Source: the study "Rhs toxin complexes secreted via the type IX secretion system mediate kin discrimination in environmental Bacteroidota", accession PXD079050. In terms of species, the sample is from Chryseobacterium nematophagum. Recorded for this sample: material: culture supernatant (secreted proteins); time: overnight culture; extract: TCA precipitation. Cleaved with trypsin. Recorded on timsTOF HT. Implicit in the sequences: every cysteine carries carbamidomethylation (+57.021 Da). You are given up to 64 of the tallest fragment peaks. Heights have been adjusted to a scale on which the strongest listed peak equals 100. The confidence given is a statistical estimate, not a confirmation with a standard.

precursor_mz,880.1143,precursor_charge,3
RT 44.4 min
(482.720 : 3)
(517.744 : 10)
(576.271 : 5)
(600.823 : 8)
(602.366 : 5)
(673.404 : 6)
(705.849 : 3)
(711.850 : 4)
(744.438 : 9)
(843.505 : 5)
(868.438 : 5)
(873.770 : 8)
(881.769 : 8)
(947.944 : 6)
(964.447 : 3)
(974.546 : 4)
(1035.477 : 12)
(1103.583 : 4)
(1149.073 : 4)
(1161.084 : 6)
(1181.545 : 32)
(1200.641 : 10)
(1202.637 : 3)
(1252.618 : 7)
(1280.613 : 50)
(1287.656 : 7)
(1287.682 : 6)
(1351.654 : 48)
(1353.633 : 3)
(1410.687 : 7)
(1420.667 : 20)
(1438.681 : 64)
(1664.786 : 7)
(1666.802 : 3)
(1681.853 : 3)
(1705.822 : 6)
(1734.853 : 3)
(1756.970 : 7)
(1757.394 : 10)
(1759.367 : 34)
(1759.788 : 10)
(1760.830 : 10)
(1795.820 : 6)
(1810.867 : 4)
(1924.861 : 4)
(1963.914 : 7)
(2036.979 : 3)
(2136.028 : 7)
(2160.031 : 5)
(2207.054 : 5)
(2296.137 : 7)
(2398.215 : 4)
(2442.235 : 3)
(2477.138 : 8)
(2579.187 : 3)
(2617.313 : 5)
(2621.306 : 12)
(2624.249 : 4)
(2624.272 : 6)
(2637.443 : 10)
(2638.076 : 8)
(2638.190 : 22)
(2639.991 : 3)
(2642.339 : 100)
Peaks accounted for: 602.366 y6+, 673.404 y7+, 744.438 y8+, 843.505 y9+, 974.546 y10+, 1103.583 y11+, 1200.641 y12+, 600.823 y12++, 1287.682 y13+, 2296.137 y23+, 517.744 b10++, 1181.545 b11+, 1280.613 b12+, 1351.654 b13+, 1438.681 b14+, 1664.786 b16+, 1795.820 b17+, 947.944 b18++, 2036.979 b20+, 2136.028 b21+, 2207.054 b22+, 1420.667 b14-H2O+, 1252.618 a12+, 1410.687 a14+
Candidate peptides:
  RADGNPNTHAFVASPEMVAAVAISGR	firm
PTMs: none | Molecular formula: C112H180N36O36S | Theoretical neutral mass: 2637.3082 Da | Mass error: +4.9 ppm | Intensity explained: 48% | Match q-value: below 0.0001 | Measured neutral mass: 2637.321 Da